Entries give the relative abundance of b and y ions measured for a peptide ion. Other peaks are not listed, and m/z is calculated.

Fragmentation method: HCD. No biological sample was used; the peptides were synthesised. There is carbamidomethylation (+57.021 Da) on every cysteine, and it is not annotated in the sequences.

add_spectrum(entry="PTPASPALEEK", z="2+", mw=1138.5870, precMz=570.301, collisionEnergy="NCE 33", peaks=[(147.11,4.24,"y1"),(199.11,38.45,"b2"),(276.16,7.94,"y2"),(343.69,2.95,"y6(2+)"),(367.20,1.57,"b4"),(405.20,3.65,"y3"),(454.23,1.17,"b5"),(471.25,92.14,"y9(2+)"),(518.28,6.60,"y4"),(521.77,8.34,"y10(2+)"),(589.32,3.46,"y5"),(622.32,0.38,"b7"),(686.37,45.24,"y6"),(773.40,46.68,"y7"),(844.44,29.08,"y8"),(941.49,100.00,"y9"),(993.49,0.34,"b10"),(1042.54,5.49,"y10")])

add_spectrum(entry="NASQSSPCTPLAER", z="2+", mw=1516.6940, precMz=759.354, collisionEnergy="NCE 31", peaks=[(175.12,5.69,"y1"),(186.09,24.79,"b2"),(273.12,5.47,"b3"),(304.16,3.80,"y2"),(375.20,4.24,"y3"),(401.18,3.70,"b4"),(472.24,9.41,"y8(2+)"),(488.21,4.83,"b5"),(488.28,0.47,"y4"),(515.75,3.15,"y9(2+)"),(575.24,3.62,"b6"),(585.34,23.25,"y5"),(623.30,2.06,"y11(2+)"),(666.81,0.86,"y12(2+)"),(686.38,6.77,"y6"),(846.41,4.58,"y7"),(933.37,0.58,"b9"),(943.47,100.00,"y8"),(1030.50,33.50,"y9"),(1117.53,44.26,"y10"),(1245.59,11.18,"y11"),(1332.62,8.01,"y12")])

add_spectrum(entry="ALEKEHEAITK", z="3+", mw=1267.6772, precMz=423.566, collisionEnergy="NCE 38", peaks=[(147.11,78.08,"y1"),(185.13,47.80,"b2"),(248.16,100.00,"y2"),(314.17,10.16,"b3"),(349.70,15.76,"y6(2+)"),(354.69,12.29,"b6(2+)"),(361.24,16.59,"y3"),(419.21,45.31,"b7(2+)"),(432.28,33.86,"y4"),(454.73,12.50,"b8(2+)"),(478.26,32.03,"y8(2+)"),(542.79,21.00,"y9(2+)"),(561.32,27.54,"y5"),(698.38,34.35,"y6"),(708.37,26.42,"b6"),(827.43,17.74,"y7"),(837.41,23.74,"b7")])

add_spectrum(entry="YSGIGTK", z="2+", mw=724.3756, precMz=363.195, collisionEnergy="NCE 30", peaks=[(147.11,30.22,"y1"),(248.16,12.83,"y2"),(251.10,9.61,"b2"),(305.18,36.30,"y3"),(418.27,10.05,"y4"),(475.29,48.02,"y5"),(478.23,2.45,"b5"),(562.32,100.00,"y6")])

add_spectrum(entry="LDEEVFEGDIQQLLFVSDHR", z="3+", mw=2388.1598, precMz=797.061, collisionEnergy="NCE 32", peaks=[(175.12,44.95,"y1"),(229.12,100.00,"b2"),(312.18,81.79,"y2"),(358.16,43.04,"b3"),(487.20,49.12,"b4"),(514.24,44.02,"y4"),(613.31,72.75,"y5"),(760.37,70.21,"y6"),(873.46,89.11,"y7"),(902.45,56.69,"y15(2+)"),(986.54,47.31,"y8"),(1242.66,44.92,"y10")])

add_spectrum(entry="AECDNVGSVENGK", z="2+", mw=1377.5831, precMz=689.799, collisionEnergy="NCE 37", peaks=[(147.11,6.08,"y1"),(201.09,23.86,"b2"),(204.13,23.75,"y2"),(318.18,48.75,"y3"),(361.12,8.61,"b3"),(447.22,32.91,"y4"),(476.14,7.56,"b4"),(546.29,16.91,"y5"),(590.19,4.11,"b5"),(633.32,16.88,"y6"),(689.26,3.65,"b6"),(690.34,100.00,"y7"),(789.41,20.54,"y8"),(903.45,12.74,"y9"),(1018.48,10.52,"y10"),(1178.51,7.69,"y11")])